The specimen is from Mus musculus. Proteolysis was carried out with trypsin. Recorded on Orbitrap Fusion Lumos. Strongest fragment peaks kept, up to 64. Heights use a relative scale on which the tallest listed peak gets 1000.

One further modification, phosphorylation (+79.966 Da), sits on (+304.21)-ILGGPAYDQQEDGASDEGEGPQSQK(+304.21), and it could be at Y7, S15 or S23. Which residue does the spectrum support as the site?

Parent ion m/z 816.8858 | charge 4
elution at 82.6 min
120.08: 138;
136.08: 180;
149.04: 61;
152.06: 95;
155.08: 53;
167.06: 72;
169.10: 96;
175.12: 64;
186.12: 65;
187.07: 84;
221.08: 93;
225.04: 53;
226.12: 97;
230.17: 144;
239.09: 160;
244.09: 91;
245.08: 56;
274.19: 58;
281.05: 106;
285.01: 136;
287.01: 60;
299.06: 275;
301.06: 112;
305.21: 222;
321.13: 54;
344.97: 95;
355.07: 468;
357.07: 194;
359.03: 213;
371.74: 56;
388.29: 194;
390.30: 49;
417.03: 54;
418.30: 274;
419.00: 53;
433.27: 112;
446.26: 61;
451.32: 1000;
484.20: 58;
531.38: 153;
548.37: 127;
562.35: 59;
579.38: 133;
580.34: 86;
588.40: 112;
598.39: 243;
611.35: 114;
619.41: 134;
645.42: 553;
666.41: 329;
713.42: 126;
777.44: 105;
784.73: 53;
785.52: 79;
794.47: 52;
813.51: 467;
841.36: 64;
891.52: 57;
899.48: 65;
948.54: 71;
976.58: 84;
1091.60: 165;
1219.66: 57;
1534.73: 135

When tested against b7 at 976.58, b8 at 1091.60 and b9 at 1219.66, the placement at S15 holds and the placement at Y7 does not. With the modification on S15 there is a fit to y5++ at 446.26, y3 at 666.41 and y6 at 948.54; with it on S23 there is not. The modified residue is S15: (+304.21)-ILGGPAYDQQEDGAS(+79.97)DEGEGPQSQK(+304.21).

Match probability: 0.99
Peak assignments: 136.08 imm(Y) | 155.08 GP internal | 169.10 PA internal | 187.07 EG internal | 226.12 PQ internal | 244.09 DQ internal | 245.08 ED internal | 305.21 intact tag | 390.30 a1 | 418.30 b1 | 446.26 y5++ | 451.32 y1 | 531.38 b2 | 562.35 y2-NH3 | 579.38 y2 | 588.40 b3 | 645.42 b4 | 666.41 y3 | 777.44 y4-NH3 | 785.52 a6 | 794.47 y4 | 813.51 b6 | 891.52 y5 | 948.54 y6 | 976.58 b7 | 1091.60 b8 | 1219.66 b9